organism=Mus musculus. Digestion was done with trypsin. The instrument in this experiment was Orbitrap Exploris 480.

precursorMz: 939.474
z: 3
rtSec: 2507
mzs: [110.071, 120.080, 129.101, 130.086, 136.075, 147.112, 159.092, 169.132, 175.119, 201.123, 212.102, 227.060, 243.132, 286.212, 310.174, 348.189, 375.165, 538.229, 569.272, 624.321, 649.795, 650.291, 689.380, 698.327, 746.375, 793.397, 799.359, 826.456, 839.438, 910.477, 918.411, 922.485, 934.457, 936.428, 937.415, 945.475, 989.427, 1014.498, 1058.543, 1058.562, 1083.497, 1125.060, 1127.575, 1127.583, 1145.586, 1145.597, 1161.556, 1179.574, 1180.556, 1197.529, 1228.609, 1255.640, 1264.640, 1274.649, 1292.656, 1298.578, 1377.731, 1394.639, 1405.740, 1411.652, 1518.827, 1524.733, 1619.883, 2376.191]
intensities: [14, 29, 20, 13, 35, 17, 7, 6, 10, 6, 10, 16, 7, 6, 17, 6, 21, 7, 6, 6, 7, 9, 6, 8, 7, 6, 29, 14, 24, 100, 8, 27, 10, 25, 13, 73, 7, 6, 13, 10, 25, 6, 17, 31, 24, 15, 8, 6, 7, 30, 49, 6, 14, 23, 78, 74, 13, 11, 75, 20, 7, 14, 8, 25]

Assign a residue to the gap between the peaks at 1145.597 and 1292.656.
The gap is 147.059, which matches phenylalanine (F), residue mass 147.068.

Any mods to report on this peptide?
None.

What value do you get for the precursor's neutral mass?
2815.400 Da. Working: subtract the proton mass 1.00728 from the m/z, then multiply by 3.

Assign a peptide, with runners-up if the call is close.
RKPVEGYDISFLITNFHTEQMYK
Estimated confidence: high, 99%

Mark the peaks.
110.071 is imm H, 120.080 is imm F, 129.101 is y1-H2O, 130.086 is y1-NH3, 136.075 is imm Y, 147.112 is y1, 201.123 is internal IS, 310.174 is y2, 348.189 is internal ISF, 569.272 is y4, 649.795 is y10++, 650.291 is y10++ 13C, 698.327 is y5, 799.359 is y6, 918.411 is y7-H2O, 936.428 is y7, 945.475 is b8, 1058.562 is b9, 1083.497 is y8, 1127.583 is b10-H2O, 1145.597 is b10, 1179.574 is b20-H2O++, 1197.529 is y9, 1274.649 is b11-H2O, 1292.656 is b11, 1298.578 is y10, 1394.639 is y11-NH3, 1405.740 is b12, 1411.652 is y11, 1518.827 is b13, 1524.733 is y12, 1619.883 is b14, 2376.191 is b20

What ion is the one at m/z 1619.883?
Ion: b14. m/z: 1619.883. Corresponds to the first 14 residues (RKPVEGYDISFLIT), charge 1+.

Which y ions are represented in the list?
y1, y2, y4, y5, y6, y7, y8, y9, y10, y11 and y12.

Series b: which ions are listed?
b8, b9, b10, b11, b12, b13, b14 and b20.